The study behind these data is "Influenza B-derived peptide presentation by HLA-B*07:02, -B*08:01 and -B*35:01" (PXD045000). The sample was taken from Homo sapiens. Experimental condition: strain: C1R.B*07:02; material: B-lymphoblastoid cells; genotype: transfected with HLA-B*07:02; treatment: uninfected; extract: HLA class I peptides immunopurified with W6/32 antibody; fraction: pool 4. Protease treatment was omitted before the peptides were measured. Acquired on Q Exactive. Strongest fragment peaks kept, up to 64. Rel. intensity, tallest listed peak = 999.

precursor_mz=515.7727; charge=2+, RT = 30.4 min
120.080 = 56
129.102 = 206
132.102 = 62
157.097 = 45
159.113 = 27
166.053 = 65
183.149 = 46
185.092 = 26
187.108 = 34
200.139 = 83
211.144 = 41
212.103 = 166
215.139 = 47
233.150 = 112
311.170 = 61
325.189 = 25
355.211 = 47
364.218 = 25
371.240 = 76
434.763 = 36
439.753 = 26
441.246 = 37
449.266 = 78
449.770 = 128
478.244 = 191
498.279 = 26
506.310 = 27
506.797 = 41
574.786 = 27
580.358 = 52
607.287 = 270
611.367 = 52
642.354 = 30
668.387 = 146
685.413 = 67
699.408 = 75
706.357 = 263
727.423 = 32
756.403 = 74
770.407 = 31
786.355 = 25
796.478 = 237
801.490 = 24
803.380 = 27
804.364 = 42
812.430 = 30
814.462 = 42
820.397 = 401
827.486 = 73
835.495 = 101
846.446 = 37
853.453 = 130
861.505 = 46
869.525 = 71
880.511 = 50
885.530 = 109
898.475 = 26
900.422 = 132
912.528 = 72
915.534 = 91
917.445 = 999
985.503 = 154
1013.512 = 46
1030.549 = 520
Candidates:
1. IPNVEGRVM[Oxidation] | 99%
Formula: C43H75N13O14S
Monoisotopic mass: 1029.5277 Da
Cleavages seen: 6 of 8
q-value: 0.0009
Protein: NADPH:adrenodoxin oxidoreductase, mitochondrial (FDXR, P22570)
Position in protein: 380-388
Species: Homo sapiens
Order not shown by the fragments: G6-V8
Fragment annotation: y1+ (166.053); a2+ (183.149); b2+ (211.144); internal PNV (311.170); b3+ (325.189); y4+ (478.244); y5+ (607.287); y6-CH4SO+ (642.354); y6+ (706.357); y7-CH4SO+ (756.403); y7+ (820.397); y8-CH4SO+ (853.453); y8-NH3+ (900.422); y8+ (917.445)